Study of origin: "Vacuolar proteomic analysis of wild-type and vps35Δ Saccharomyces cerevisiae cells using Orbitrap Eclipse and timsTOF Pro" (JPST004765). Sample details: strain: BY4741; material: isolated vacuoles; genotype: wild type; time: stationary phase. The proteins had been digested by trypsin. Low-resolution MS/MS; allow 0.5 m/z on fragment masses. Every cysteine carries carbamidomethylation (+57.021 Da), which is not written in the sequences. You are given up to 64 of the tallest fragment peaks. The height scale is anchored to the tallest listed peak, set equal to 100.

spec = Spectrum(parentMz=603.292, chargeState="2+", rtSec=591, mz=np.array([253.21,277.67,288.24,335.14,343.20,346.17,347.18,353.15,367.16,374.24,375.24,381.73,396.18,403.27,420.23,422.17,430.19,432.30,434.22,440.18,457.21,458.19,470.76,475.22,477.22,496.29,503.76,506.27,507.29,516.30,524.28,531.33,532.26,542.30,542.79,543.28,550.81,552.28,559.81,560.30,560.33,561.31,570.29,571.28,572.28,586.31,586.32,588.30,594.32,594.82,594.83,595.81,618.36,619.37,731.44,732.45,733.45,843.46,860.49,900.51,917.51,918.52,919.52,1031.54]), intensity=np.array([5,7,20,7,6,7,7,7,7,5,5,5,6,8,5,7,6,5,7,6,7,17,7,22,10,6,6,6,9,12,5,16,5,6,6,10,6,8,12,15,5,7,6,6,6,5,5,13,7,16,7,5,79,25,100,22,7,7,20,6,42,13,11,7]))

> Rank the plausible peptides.
* SSNGEISQDLR	0.99

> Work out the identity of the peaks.
y2	288.24
b4	346.17
y3	403.27
b5-H2O	457.21
b5-NH3	458.19
b5	475.22
y9-H2O²⁺	507.29
y9²⁺	516.30
y4	531.33
y4 M+1	532.26
y10²⁺	559.81
b6-H2O	570.29
b6-NH3	571.28
b6	588.30
precursor-H2O²⁺	594.32
y5	618.36
y5 M+1	619.37
y6	731.44
y6 M+1	732.45
y7-NH3	843.46
y7	860.49
y8	917.51
y8 M+1	918.52

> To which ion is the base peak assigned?
That peak, m/z 731.44, is y6: the last 6 residues (ISQDLR), charge 1+.

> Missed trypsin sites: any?
There are none.